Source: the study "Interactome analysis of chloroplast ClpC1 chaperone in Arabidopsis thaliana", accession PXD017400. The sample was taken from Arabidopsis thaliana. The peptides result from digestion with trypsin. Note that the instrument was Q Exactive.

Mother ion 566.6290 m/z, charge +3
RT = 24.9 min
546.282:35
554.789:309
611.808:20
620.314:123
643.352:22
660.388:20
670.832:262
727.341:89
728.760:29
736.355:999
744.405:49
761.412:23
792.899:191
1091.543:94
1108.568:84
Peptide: IIMTMPSYTSLERR - 99%
Calculated mass: 1696.8640 Da
Intensity explained: 99%
Backbone bonds with an ion: 7 of 13
Precursor neutral mass: 1696.865 Da
Order not fixed by the main ion series: P6-Y8, S10-R14
Peak assignments: 736.355 [y12^2]; 554.789 [y9^2]; 670.832 [y11^2]; 792.899 [y13^2]; 620.314 [y10^2]; 1091.543 [y9-NH3]; 727.341 [y12-H2O^2]; 1108.568 [y9]; 744.405 [y6-NH3]; 546.282 [y9-NH3^2]; 761.412 [y6]; 643.352 [y5-NH3]; 611.808 [y10-NH3^2]; 660.388 [y5]